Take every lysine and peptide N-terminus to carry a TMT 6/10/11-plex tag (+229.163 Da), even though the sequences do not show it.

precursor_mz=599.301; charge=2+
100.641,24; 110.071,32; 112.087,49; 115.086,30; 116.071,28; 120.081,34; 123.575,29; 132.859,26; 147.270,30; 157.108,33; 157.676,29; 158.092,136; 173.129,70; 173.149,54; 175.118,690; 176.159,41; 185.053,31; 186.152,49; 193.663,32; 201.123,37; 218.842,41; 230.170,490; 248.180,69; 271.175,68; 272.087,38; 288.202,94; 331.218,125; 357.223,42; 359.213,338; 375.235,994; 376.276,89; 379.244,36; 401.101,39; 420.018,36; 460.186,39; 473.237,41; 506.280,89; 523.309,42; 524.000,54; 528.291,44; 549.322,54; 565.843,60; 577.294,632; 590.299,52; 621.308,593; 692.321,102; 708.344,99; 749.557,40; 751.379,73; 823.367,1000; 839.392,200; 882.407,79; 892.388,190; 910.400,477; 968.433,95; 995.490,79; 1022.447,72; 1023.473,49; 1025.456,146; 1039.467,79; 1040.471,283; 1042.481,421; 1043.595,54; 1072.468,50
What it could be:
  EFDSDSLR [very high]
Modified residues: only the fixed ones
Chemical formula: C48[13C]4H81N12[15N]O19
Share of listed intensity explained: 73%
Bond coverage: 7 of 7
Order taken from the database: none
Matched peaks: y1+ (175.118), y2+ (288.202), y3+ (375.235), y5+ (577.294), y6+ (692.321), y7+ (839.392), b1+ (359.213), b2+ (506.280), b3+ (621.308), b4+ (708.344), b5+ (823.367), b6+ (910.400), y1-H2O+ (157.108), y1-NH3+ (158.092), y2-NH3+ (271.175), y3-H2O+ (357.223), y4-NH3+ (473.237), b6-H2O+ (892.388), a1+ (331.218), a6+ (882.407), parent-H2O++ (590.299), int. SL-CO (173.129), int. SL (201.123), Imm-R-NH3 (112.087), Imm-F (120.081), tag ion (230.170)

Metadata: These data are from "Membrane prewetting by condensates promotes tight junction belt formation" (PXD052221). The sample was taken from Canis lupus familiaris. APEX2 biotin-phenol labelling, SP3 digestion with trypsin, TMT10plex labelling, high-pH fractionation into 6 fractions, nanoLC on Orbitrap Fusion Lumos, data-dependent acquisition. Sample conditions: strain: MDCK-II. The protease here was trypsin. The experiment used Orbitrap Fusion Lumos as its mass spectrometer.